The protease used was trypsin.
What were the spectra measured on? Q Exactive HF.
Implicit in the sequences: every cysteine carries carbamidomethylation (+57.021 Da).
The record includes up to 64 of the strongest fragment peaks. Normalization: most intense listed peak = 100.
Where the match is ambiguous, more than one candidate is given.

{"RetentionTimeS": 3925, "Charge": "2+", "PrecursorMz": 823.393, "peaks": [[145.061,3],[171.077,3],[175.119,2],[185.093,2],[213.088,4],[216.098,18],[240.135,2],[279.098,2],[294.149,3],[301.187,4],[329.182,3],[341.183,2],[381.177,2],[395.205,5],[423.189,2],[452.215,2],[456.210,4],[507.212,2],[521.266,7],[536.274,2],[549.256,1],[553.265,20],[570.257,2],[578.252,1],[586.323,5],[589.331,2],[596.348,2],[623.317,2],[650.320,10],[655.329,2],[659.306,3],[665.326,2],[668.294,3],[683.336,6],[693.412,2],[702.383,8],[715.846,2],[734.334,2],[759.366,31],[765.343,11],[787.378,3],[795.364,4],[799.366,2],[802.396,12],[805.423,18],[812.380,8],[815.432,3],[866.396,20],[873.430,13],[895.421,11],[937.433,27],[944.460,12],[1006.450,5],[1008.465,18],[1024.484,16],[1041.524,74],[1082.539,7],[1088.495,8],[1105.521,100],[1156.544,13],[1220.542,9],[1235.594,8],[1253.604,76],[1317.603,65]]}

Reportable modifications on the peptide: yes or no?
Yes, the peptide bears oxidation on M15.

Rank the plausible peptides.
SGALPDPAATDNLEM[Oxidation]K
Probability: 0.99

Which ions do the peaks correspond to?
  145.061 b2+
  185.093 int(PD-CO)
  213.088 int(PD)
  216.098 b3+
  240.135 int(PAA)
  294.149 y2+
  301.187 a4+
  329.182 b4+
  341.183 int(PAAT)
  381.177 int(PDPA)
  423.189 y3+
  452.215 int(PDPAA)
  456.210 int(PAATD)
  521.266 y10-CH4SO++
  536.274 y4+
  553.265 y10++
  570.257 int(PAATDN)
  586.323 y5-CH4SO+
  650.320 y5+
  659.306 y12++
  715.846 y13++
  765.343 y6+
  802.396 y7-CH4SO+
  866.396 y7+
  873.430 y8-CH4SO+
  937.433 y8+
  1008.465 y9+
  1041.524 y10-CH4SO+
  1088.495 y10-NH3+
  1105.521 y10+
  1156.544 y11-CH4SO+
  1220.542 y11+
  1253.604 y12-CH4SO+
  1317.603 y12+